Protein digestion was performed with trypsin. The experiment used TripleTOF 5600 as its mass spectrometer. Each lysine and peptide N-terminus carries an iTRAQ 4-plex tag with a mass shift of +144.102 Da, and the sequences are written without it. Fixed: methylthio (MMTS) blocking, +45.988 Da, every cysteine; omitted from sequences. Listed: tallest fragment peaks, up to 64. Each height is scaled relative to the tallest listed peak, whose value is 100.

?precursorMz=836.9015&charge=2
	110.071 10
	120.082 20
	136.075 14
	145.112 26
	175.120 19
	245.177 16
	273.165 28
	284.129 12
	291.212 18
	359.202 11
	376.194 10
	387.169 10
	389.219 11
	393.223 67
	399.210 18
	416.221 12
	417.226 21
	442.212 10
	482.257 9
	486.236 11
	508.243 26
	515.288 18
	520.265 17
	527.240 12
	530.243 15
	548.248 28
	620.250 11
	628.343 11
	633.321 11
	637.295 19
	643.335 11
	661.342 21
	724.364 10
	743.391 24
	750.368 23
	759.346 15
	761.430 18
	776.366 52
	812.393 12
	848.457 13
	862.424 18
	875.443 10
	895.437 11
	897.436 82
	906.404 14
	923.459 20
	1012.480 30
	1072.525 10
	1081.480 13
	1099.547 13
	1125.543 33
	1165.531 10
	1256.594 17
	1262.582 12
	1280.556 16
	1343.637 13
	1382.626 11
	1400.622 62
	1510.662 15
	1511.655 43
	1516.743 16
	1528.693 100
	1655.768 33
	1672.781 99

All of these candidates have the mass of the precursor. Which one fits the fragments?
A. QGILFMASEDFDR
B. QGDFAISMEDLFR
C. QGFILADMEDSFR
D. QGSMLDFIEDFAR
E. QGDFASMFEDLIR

(D)

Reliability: high
Assignments: 175.120 is y1+ +R | 393.223 is y3+ +FA | 508.243 is y4+ +D | 637.295 is y5+ +E | 750.368 is y6+ +I | 897.436 is y7+ +F | 1012.480 is y8+ +D | 1125.543 is y9+ +L | 1256.594 is y10+ +M | 1343.637 is y11+ +S | 273.165 is b1+ +Q | 417.226 is b3+ +GS | 661.342 is b5+ +ML | 776.366 is b6+ +D | 923.459 is b7+ +F | 376.194 is y3-NH3+ | 1382.626 is y12-H2O+ | 399.210 is b3-H2O+ | 530.243 is b4-H2O+ | 643.335 is b5-H2O+ | 759.346 is b6-NH3+ | 906.404 is b7-NH3+ | 1262.582 is b10-H2O+ | 245.177 is a1+ | 389.219 is a3+ | 895.437 is a7+ | 120.082 is immonium F